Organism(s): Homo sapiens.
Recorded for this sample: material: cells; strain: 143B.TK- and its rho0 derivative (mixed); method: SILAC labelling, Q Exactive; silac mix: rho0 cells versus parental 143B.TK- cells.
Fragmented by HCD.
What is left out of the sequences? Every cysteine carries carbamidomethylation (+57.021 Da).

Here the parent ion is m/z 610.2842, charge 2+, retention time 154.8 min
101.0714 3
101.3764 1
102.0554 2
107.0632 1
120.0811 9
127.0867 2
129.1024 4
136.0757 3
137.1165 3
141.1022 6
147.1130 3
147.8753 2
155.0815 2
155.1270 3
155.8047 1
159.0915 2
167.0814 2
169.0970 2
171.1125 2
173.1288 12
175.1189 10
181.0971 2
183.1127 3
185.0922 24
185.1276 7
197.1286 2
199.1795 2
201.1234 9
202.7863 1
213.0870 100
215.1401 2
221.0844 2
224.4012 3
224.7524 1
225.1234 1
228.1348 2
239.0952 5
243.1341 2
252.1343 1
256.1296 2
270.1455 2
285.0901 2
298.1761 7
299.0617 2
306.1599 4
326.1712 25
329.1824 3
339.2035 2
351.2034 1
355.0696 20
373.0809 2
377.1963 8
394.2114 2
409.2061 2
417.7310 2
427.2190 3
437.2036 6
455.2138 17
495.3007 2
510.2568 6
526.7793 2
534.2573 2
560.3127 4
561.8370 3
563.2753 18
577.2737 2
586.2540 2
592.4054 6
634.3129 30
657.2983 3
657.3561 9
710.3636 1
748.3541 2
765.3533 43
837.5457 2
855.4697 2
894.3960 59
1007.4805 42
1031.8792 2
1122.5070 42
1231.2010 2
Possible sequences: {"PDIEMAWAMR": "very high"}
Mods: none
Chemical formula: C53H82N14O15S2
Theoretical neutral mass: 1218.5525 Da
Matched intensity: 70%
Cleavages seen: 9 of 9
Protein: Protein PBDC1 (PBDC1, Q9BVG4)
Position in protein: 33-42
Measured neutral mass: 1218.554 Da
Residues whose order the peaks leave open: none
Marked peaks: imm(E) = 102.0554; imm(W) = 159.0915; y1+ = 175.1189; a2+ = 185.0922; b2+ = 213.0870; int(IE-CO) = 215.1401; int(IE-H2O) = 225.1234; int(IE) = 243.1341; a3+ = 298.1761; y2+ = 306.1599; b3+ = 326.1712; y3+ = 377.1963; a4+ = 427.2190; b4-H2O+ = 437.2036; b4+ = 455.2138; y4+ = 563.2753; b5+ = 586.2540; y5+ = 634.3129; y6+ = 765.3533; y7+ = 894.3960; y8+ = 1007.4805; y9+ = 1122.5070